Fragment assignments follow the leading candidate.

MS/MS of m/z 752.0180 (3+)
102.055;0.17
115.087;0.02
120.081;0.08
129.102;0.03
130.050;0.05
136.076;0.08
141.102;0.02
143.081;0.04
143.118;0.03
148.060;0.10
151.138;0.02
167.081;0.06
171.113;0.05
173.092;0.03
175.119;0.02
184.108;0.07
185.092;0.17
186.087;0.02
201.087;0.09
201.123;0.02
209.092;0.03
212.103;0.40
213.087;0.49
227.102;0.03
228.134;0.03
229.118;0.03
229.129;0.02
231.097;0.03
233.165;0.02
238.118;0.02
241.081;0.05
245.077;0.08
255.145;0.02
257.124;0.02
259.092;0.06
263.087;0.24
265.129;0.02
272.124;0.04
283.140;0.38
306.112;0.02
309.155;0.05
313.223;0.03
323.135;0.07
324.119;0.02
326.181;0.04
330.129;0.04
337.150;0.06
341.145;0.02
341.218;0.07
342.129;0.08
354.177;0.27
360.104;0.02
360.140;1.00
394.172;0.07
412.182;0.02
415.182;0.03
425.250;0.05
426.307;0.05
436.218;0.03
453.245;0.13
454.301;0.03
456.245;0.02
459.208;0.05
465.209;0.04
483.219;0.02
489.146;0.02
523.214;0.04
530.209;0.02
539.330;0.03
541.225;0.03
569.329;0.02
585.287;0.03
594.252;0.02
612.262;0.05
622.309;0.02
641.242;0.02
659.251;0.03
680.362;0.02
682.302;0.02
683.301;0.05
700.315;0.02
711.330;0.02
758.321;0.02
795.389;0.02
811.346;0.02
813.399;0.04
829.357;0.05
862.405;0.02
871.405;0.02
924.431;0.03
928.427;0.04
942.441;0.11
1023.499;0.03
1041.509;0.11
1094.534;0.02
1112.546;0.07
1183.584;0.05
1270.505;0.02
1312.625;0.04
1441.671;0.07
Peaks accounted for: 148.060: y1 +E | 263.087: y2 +D | 360.140: y3 +P | 459.208: y4 +V | 171.113: b2 +LG | 341.218: b4 +LG | 454.301: b5 +I | 569.329: b6 +D | 813.399: b8 +ED | 942.441: b9 +E | 1041.509: b10 +V | 1112.546: b11 +A | 1183.584: b12 +A | 1312.625: b13 +E | 1441.671: b14 +E | 130.050: y1-H2O | 245.077: y2-H2O | 342.129: y3-H2O | 680.362: b7-H2O | 795.389: b8-H2O | 924.431: b9-H2O | 1023.499: b10-H2O | 1094.534: b11-H2O | 143.118: a2 | 313.223: a4 | 426.307: a5 | 228.134: internal GLG | 257.124: internal NAA | 272.124: internal AAE | 283.140: internal PNA | 323.135: internal EPN-H2O | 330.129: internal AEE | 341.145: internal EPN | 354.177: internal PNAA | 360.104: internal DED | 412.182: internal EPNA | 415.182: internal GIDE | 453.245: internal PNAAV | 489.146: internal DEDE | 102.055: Imm-E
Top candidate: LGLGIDEDEVAAEEPNAAVPDE isolated at M+1
Confidence: very likely, 90%
PTMs: none | Elemental formula: C95H149N23O40 | Calculated mass: 2252.0332 Da | Matched intensity: 55% | Protein's organism: Homo sapiens | Observed mass: 2253.032 Da (M+1 peak) | Order taken from the database: L1-G2, L3-G4, E7-D8, P15-A18

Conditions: Source organism: Homo sapiens. The technique used to fragment the peptides was HCD.